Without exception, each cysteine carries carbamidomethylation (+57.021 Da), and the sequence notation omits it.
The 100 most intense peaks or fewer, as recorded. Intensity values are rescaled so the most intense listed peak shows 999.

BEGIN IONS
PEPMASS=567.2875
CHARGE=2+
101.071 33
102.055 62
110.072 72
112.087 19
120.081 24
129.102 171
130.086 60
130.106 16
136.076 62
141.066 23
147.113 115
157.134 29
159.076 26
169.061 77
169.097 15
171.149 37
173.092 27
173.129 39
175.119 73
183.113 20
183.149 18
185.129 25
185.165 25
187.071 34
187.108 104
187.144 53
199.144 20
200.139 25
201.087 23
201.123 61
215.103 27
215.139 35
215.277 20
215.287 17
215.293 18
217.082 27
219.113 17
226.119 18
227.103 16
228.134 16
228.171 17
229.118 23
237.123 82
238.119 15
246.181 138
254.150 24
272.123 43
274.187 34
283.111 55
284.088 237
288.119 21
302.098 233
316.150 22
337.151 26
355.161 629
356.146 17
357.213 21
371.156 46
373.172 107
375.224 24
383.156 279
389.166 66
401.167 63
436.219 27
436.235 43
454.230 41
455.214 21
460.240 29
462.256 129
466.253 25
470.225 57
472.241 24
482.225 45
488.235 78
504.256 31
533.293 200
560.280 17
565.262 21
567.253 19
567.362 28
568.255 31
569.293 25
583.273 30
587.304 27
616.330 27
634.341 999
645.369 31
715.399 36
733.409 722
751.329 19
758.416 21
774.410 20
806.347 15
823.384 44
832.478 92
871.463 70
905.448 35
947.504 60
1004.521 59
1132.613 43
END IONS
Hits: {"EGDVVTASEVK": "99%"}
Modifications: none
Chemical formula: C47H80N12O20
Mass error: -0.6 ppm
Matched intensity: 65%
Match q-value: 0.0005
Measured neutral mass: 1132.560 Da
Ion assignments:
ion	m/z
y1	147.11
y2	246.18
y3	375.22
y4	462.26
y5	533.29
y6	634.34
y7	733.41
y8	832.48
y9	947.50
y10	1004.52
b2	187.07
b3	302.10
b4	401.17
y1-H2O	129.10
y1-NH3	130.09
y2-H2O	228.17
y3-H2O	357.21
y6-H2O	616.33
y7-H2O	715.40
b2-H2O	169.06
b3-H2O	284.09
b4-H2O	383.16
b5-H2O	482.23
b6-H2O	583.27
a1	102.06
a2	159.08
a4	373.17
VV-CO internal	171.15
TA internal	173.09
VT-CO internal	173.13
VT-H2O internal	183.11
DV-CO internal	187.11
VV internal	199.14
VT internal	201.12
DV internal	215.10
SE internal	217.08
EV internal	229.12
GDV internal	272.12
ASE internal	288.12
SEV internal	316.15
TASE internal	389.17
y1-H2O M+1	130.11

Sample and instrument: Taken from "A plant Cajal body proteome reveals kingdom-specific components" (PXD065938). Species: Nicotiana benthamiana. Sample conditions: material: leaf; extract: streptavidin-enriched biotinylated proteins; treatment: biotin labelling; method: Q Exactive HF, top7; pooled peak list. The proteins were cleaved with trypsin. These are deconvoluted peaks, so an ion of higher charge, the precursor included, can appear at its 1+ m/z.